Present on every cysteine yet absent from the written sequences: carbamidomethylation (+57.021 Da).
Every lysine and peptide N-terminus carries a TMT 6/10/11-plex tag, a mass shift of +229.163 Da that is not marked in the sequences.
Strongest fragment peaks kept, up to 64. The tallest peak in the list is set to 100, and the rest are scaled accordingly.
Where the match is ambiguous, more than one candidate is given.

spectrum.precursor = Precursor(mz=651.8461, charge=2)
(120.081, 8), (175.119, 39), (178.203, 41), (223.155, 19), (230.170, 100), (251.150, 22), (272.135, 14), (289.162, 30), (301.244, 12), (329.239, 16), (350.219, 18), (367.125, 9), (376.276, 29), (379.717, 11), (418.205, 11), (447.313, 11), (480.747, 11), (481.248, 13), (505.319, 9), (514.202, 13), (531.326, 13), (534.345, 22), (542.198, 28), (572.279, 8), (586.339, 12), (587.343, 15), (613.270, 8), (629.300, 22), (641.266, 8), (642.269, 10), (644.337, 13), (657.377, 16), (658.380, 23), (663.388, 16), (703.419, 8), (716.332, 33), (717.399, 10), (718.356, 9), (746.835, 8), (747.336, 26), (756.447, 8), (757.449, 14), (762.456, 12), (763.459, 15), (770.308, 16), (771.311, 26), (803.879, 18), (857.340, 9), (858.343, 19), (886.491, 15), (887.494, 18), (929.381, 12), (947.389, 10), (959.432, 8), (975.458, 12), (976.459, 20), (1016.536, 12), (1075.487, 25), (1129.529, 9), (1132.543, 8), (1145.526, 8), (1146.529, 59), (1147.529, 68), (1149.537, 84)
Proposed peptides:
1) VQEAVEENR, probable
PTMs: only the fixed ones
Chemical formula: C51[13C]4H92N15[15N]O20
Calculated mass: 1301.6778 Da
Error: -0.1 ppm
Bond coverage: 7 of 8
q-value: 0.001
From protein: Glycerol kinase (Gk, Q64516)
Location: 164-172
Protein's organism: Mus musculus
Neutral mass: 1301.678 Da
Fragment ions:
  175.119 y1
  230.170 whole tag
  272.135 y2-17
  289.162 y2
  301.244 a1
  329.239 b1
  418.205 y3
  586.339 b3
  657.377 b4
  756.447 b5

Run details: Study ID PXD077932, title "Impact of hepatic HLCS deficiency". The sample material stems from Mus musculus. Digestion protease: trypsin. The fragmentation method was HCD, and the measurements were made on Orbitrap Fusion Lumos.